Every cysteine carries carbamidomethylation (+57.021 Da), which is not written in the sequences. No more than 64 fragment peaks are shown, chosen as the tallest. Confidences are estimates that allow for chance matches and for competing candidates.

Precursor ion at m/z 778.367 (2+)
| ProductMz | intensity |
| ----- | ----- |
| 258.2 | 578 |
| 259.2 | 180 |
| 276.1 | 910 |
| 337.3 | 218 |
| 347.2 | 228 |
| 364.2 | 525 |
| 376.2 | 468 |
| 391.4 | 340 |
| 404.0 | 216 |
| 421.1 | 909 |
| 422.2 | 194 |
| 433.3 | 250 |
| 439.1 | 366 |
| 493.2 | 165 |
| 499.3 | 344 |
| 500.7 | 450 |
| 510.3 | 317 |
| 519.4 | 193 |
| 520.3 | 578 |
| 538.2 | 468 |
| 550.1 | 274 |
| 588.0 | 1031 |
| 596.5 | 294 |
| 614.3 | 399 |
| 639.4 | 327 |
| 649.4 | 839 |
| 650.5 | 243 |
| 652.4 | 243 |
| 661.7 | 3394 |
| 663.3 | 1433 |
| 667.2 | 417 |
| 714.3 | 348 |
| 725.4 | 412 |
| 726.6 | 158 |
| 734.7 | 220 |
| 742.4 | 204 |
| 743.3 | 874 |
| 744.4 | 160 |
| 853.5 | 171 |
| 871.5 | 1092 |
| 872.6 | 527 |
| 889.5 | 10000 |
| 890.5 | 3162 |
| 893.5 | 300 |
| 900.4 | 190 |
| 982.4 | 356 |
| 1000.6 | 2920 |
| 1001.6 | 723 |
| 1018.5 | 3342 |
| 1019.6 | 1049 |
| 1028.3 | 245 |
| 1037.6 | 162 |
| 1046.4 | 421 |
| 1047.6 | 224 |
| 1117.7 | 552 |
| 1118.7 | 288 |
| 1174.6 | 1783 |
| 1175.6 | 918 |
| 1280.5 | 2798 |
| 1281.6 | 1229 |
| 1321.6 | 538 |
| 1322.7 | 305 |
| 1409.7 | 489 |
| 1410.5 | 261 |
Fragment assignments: {"889.5": "y8+", "661.7": "y12++", "1018.5": "y9+", "890.5": "y8+ isotope", "1000.6": "y9-H2O+", "1280.5": "b12+", "1174.6": "y11+", "663.3": "y6+", "1281.6": "b12+ isotope", "871.5": "y8-H2O+", "1019.6": "y9+ isotope", "588.0": "y11++", "1175.6": "y11+ isotope", "276.1": "y2+", "649.4": "b6-H2O+", "1001.6": "y9-H2O+ isotope", "258.2": "y2-H2O+", "520.3": "b5-H2O+", "1117.7": "y10+", "1321.6": "y12+", "872.6": "y8-H2O+ isotope", "364.2": "b3-H2O+", "1409.7": "b13+", "538.2": "b5+", "639.4": "a6+", "510.3": "a5+", "1322.7": "y12+ isotope", "893.5": "b8+", "1118.7": "y10+ isotope", "1410.5": "b13+ isotope", "650.5": "b6-H2O+ isotope", "652.4": "y12-H2O++", "519.4": "y4+"}
Leading candidate: SFFGVEPEGSKDEK (confidence 99%)
PTMs: none
Matched intensity: 81%
Backbone bonds with an ion: 9 of 13
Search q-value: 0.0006
Source protein: Chemotaxis protein CheV (cheV, P37599)
Location: 73-86
Species: Bacillus subtilis
Neutral mass: 1554.719 Da

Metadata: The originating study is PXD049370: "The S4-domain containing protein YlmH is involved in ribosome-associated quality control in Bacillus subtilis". Sample from Bacillus subtilis subsp. subtilis str. 168. The study looks for new ribosome rescue factors in Bacillus subtilis and identifies YlmH as a ribosome-associated quality control factor. Proteomics of anti-FLAG pull-downs (YlmH-FLAG, other tagged proteins and an untagged control) confirmed that YlmH co-purifies with 50S ribosomal subunit proteins. The sample: strain: 168; material: cells; medium: LB; extract: anti-FLAG affinity pull-down, in-gel tryptic digest. The proteins were cleaved with trypsin. Data were collected on Q Exactive Plus. Low-resolution MS/MS; allow 0.5 m/z on fragment masses.